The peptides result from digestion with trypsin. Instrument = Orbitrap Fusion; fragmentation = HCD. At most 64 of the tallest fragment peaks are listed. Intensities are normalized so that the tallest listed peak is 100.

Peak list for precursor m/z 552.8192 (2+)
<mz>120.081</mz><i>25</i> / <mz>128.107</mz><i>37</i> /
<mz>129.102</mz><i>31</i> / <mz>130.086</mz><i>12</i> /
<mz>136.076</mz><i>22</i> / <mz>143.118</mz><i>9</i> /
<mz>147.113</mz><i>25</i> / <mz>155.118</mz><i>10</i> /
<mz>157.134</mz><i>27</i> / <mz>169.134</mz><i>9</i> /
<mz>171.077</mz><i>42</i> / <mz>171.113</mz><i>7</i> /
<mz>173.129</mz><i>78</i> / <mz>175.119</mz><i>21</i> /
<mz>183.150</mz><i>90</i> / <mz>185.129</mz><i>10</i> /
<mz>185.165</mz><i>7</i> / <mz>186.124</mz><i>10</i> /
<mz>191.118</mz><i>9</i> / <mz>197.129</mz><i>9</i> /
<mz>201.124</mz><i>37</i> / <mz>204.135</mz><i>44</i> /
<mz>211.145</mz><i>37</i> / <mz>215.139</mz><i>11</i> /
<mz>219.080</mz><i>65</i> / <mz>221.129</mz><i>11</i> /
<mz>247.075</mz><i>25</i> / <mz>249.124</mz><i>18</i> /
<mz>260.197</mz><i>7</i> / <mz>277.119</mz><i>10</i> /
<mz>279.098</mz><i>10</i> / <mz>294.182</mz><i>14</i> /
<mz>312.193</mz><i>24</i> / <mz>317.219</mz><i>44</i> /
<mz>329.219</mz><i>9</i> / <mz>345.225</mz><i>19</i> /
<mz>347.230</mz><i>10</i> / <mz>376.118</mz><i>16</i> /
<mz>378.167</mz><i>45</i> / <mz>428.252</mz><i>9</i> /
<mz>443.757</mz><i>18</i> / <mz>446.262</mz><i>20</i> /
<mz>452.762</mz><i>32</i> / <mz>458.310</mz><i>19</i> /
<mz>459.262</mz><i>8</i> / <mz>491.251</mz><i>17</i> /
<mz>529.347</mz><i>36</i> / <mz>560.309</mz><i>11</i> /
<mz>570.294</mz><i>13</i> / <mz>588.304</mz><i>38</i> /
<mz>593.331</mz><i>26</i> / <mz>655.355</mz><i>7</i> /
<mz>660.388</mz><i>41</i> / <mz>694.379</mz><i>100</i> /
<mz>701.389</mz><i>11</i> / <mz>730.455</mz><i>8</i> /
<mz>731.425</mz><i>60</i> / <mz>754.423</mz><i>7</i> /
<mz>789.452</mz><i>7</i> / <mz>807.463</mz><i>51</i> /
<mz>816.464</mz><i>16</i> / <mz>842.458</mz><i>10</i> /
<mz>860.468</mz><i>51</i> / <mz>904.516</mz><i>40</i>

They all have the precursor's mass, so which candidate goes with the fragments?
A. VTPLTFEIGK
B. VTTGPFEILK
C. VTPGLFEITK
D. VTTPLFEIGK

The answer is A, VTPLTFEIGK. Counting the matched b and y ions gives 10 for A, 5 for B, 5 for C and 8 for D.

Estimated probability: 99%
Marked peaks:
- 147.113: y1
- 204.135: y2
- 317.219: y3
- 446.262: y4
- 593.331: y5
- 694.379: y6
- 807.463: y7
- 904.516: y8
- 452.762: y8(2+)
- 201.124: b2
- 129.102: y1-H2O
- 130.086: y1-NH3
- 186.124: y2-H2O
- 428.252: y4-H2O
- 789.452: y7-H2O
- 443.757: y8-H2O(2+)
- 173.129: a2
- 294.182: int. TPL-H2O
- 312.193: int. TPL
- 459.262: int. PLTF
- 588.304: int. PLTFE
- 701.389: int. PLTFEI
- 120.081: immonium F
Another precursor seems to contribute: YDVIVPVDVHTIER (3+), giving y1 175.119, b2 279.098, b3 378.167, b4 491.251, y5 655.355, y6 754.423